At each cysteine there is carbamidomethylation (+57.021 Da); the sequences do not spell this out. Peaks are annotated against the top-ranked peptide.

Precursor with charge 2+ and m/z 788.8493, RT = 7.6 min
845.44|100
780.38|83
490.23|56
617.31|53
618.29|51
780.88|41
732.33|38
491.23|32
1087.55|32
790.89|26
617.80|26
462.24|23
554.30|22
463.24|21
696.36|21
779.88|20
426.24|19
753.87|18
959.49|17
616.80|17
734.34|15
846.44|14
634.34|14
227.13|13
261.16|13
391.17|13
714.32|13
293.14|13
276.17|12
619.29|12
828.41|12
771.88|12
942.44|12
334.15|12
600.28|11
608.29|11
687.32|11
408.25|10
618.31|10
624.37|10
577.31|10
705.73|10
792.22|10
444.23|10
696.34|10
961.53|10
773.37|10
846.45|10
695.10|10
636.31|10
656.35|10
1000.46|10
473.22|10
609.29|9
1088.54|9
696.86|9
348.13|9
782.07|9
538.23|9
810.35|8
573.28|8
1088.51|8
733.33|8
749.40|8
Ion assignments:
* 577.31 = y5
* 634.34 = y6 +G
* 845.44 = y8 +PN
* 959.49 = y9 +N
* 1087.55 = y10 +Q
* 334.15 = b3 +ADM(ox)
* 391.17 = b4 +G
* 490.23 = b5 +V
* 618.31 = b6 +Q
* 732.33 = b7 +N
* 1000.46 = b10 +PNG
* 617.31 = y6-NH3
* 828.41 = y8-NH3
* 942.44 = y9-NH3
* 600.28 = b6-H2O
* 714.32 = b7-H2O
* 462.24 = a5
* 779.88 = prec-H2O^2
* 733.33 = b7 M+1
* 846.44 = y8 M+1
* 1088.51 = y10 M+1
Leading candidate: ADM(ox)GVQNPNGTDVDK (99%)
PTMs: oxidation on M3; Formula: C62H101N19O27S; Calculated mass: 1575.6835 Da; Mass error: +0.3 ppm; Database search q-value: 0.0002; Protein match: Uncharacterized protein YGL082W (YGL082W, P53155); Location: 70-84; Peptide ends: one end was not made by the enzyme; Residues the ladder does not order: A1-M3, P8-N9, T11-K15

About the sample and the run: Organism: Saccharomyces cerevisiae. Sample conditions: strain: BY4741; material: isolated vacuoles; genotype: wild type; time: stationary phase. The digest was prepared with trypsin. Expect fragment mass errors of up to 0.5 m/z.